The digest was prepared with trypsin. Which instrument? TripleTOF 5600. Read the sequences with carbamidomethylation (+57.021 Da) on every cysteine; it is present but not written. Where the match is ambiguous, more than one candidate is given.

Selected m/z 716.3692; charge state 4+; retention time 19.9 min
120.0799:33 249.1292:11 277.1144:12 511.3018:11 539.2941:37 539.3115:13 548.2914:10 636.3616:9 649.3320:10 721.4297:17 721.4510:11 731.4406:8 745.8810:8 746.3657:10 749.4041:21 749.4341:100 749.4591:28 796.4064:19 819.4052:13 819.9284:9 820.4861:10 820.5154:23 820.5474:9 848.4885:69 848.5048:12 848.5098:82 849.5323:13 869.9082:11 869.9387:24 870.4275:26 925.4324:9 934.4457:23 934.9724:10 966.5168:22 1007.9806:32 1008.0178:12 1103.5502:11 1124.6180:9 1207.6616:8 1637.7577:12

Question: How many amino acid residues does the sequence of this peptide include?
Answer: Residue count: 25.

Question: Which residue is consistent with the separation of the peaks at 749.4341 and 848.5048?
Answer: Peak-to-peak difference 99.0707; matches valine (V), residue mass 99.0684.

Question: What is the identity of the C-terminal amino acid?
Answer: K, that is, lysine.

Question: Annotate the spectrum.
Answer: 548.2914: y5+, 649.3320: y6+, 796.4064: y7+, 966.5168: y9+, 1103.5502: y10+, 1637.7577: y14+, 819.4052: y14++, 869.9082: y15++, 934.4457: y16++, 1007.9806: y17++, 870.4275: y23+++, 539.2941: b5+, 749.4341: b7+, 848.5048: b8+, 1124.6180: b10+, 925.4324: y16-H2O++, 1207.6616: b11-H2O+, 511.3018: a5+, 120.0799: Imm-F

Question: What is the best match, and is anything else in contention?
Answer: RPEGVPLVFETFSWNHGIFTGACLK
Estimated confidence: secure, 99%